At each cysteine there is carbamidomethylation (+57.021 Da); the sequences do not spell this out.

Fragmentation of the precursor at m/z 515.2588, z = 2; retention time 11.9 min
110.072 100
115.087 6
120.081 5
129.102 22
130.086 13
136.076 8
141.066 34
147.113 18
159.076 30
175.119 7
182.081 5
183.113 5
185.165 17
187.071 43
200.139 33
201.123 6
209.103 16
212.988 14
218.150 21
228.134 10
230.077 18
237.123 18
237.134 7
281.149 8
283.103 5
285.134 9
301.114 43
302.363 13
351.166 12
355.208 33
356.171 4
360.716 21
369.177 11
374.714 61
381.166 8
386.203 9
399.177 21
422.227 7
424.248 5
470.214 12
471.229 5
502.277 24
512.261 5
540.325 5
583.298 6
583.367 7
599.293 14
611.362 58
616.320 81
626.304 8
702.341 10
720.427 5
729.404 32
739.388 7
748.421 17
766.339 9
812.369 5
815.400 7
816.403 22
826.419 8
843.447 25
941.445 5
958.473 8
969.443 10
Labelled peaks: {"147.113": "y1", "218.150": "y2", "355.208": "y3", "502.277": "y4", "616.320": "y5", "729.404": "y6", "843.447": "y7", "422.227": "y7^2", "958.473": "y8", "187.071": "b2", "301.114": "b3", "812.369": "b7", "129.102": "y1-H2O", "130.086": "y1-NH3", "200.139": "y2-H2O", "201.123": "y2-NH3", "599.293": "y5-NH3", "826.419": "y7-NH3", "941.445": "y8-NH3", "471.229": "y8-NH3^2", "283.103": "b3-H2O", "159.076": "a2", "209.103": "internal-HA", "228.134": "internal-NI", "230.077": "internal-DN", "285.134": "internal-FH", "356.171": "internal-FHA", "399.177": "internal-NFH", "470.214": "internal-NFHA", "512.261": "internal-INFH", "110.072": "imm(H)", "120.081": "imm(F)"}
Best match: ADNINFHAK [0.99]
Modifications: none
Chemical formula: C45H68N14O14
Calculated mass: 1028.5039 Da
Mass error: -0.9 ppm
Explained intensity: 61%
Protein: Lpg1974 family pore-forming outer membrane protein (O6C86_10850, A0AAP3HGA8)
Protein's organism: Legionella pneumophila
Order not fixed by the main ion series: none

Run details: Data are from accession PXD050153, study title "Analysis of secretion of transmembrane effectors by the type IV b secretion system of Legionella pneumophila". In terms of species, the sample is from Legionella pneumophila. Peptides were produced with trypsin as the protease. Run on Q Exactive, fragmented with HCD.